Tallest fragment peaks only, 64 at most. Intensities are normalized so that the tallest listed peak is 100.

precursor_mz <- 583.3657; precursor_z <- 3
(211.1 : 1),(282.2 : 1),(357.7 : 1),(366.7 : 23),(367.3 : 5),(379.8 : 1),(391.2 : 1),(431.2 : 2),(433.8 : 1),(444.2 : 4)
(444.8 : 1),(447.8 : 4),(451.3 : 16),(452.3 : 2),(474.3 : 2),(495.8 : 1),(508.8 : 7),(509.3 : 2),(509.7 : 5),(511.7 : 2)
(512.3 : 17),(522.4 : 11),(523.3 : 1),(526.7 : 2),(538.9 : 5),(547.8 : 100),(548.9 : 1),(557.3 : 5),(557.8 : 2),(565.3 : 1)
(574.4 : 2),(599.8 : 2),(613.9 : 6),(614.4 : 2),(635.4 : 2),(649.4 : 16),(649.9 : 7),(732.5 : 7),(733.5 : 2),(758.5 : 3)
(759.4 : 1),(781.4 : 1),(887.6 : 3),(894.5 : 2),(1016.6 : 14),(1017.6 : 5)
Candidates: {"(tmtpro)-LGLGLEEPLAK(tmtpro)": "leaning", "(tmtpro)-IGLGLEEPLAK(tmtpro)": "doubtful"}
These differ only by I and L, which have the same mass.
Fragment annotation, assuming the first:
366.7 → y4++
431.2 → y5++
444.2 → b6++
451.3 → y1+
452.3 → y1+ M+1
508.8 → b7++
522.4 → y2+
523.3 → y2+ M+1
557.3 → b8++
613.9 → b9++
649.4 → b10++
732.5 → y4+
733.5 → y4+ M+1
758.5 → b5+
759.4 → b5+ M+1
887.6 → b6+
1016.6 → b7+
1017.6 → b7+ M+1

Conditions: Sample origin: Streptomyces formicae. The sample: material: whole-cell biomass; medium: SFM agar; time: 5 days growth. Protein digestion was performed with trypsin. Data were collected with CID fragmentation on Orbitrap Eclipse. Low-resolution MS/MS; allow 0.5 m/z on fragment masses.